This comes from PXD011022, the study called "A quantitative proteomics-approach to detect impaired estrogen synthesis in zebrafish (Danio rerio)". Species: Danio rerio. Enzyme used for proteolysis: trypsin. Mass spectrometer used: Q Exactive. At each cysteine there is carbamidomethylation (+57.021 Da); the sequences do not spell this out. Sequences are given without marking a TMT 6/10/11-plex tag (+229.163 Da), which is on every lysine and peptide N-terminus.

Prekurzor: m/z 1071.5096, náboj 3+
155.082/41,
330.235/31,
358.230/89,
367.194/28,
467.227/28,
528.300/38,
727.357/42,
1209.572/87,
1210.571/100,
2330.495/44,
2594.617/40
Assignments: 1210.571 y13 13C; 358.230 b2; 1209.572 y13; 727.357 y7; 155.082 int GP; 528.300 b4; 330.235 a2; 467.227 int PSGPQ
ID: GAP[+15.9949]GPP[+15.9949]GPSGPQGFTGPPGEPGEAGAPGPM[+15.9949]GPR [unlikely, 15%] / GAP[+15.9949]GPPGPSGPQGFTGPP[+15.9949]GEPGEAGAPGPM[+15.9949]GPR [unlikely, 15%] / GAP[+15.9949]GP[+15.9949]PGPSGPQGFTGPPGEPGEAGAP[+15.9949]GPMGPR [unlikely, 5%]
The doubt is over which residue is modified.
Neutral mass: 3211.507 Da